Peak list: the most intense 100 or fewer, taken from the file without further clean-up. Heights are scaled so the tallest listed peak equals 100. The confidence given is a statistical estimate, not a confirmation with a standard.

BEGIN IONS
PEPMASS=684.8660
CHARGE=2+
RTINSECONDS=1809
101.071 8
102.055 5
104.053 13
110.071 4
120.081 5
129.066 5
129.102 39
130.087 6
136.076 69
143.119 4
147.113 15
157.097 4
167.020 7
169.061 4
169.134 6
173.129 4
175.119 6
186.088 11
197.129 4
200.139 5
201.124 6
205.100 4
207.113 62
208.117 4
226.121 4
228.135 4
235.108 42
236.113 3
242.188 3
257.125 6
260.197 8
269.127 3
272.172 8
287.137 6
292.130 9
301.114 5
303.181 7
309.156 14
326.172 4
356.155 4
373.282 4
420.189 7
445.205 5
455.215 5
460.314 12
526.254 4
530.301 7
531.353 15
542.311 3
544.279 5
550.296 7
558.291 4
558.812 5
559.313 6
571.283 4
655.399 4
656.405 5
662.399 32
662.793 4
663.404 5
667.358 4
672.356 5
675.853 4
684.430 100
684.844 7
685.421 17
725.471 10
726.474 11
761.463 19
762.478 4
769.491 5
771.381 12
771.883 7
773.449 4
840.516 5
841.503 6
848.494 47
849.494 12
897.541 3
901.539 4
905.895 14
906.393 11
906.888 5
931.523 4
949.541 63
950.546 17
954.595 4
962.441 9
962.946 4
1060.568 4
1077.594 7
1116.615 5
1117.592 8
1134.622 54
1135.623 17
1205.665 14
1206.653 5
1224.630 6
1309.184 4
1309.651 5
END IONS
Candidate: YAGQTSVMASLIK - very high, 99%
Molecular formula: C60H101N15O19S
Mass error: +4.1 ppm
Bond coverage: 12 of 12
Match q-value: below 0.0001
Protein: dCTP deaminase, dUMP-forming (dcd, Q6LXC6)
Protein positions: 185-197
Organism: Methanococcus maripaludis
Neutral mass: 1367.717 Da
Residues the ladder does not order: none
Marked peaks: 101.071 (immonium Q) | 104.053 (immonium M) | 129.066 (internal AG) | 129.102 (y1-18) | 130.087 (y1-17) | 136.076 (immonium Y) | 147.113 (y1) | 173.129 (internal SL-28) | 186.088 (internal GQ) | 201.124 (internal SL) | 207.113 (a2) | 208.117 (a2 13C) | 235.108 (b2) | 236.113 (b2 13C) | 242.188 (y2-18) | 257.125 (internal AGQ) | 260.197 (y2) | 269.127 (internal GQT-18) | 287.137 (internal GQT) | 292.130 (b3) | 373.282 (y3) | 420.189 (b4) | 460.314 (y4) | 530.301 (y10-18^2) | 531.353 (y5) | 558.812 (y11-18^2) | 559.313 (y11-18^2 13C) | 662.399 (y6) | 663.404 (y6 13C) | 761.463 (y7) | 848.494 (y8) | 849.494 (y8 13C) | 931.523 (y9-18) | 949.541 (y9) | 950.546 (y9 13C) | 1060.568 (y10-17) | 1077.594 (y10) | 1116.615 (y11-18) | 1117.592 (y11-17) | 1134.622 (y11) | 1135.623 (y11 13C) | 1205.665 (y12)

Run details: Organisms in this study: Nitratidesulfovibrio vulgaris str. Hildenborough and Methanococcus maripaludis S2. Sample conditions: treatment: monoculture; material: whole cells; medium: CCMA medium, anaerobic, 37 °C; time: stationary phase. Proteolytic enzyme: trypsin. Spectra were recorded on Orbitrap Exploris 480 using HCD fragmentation.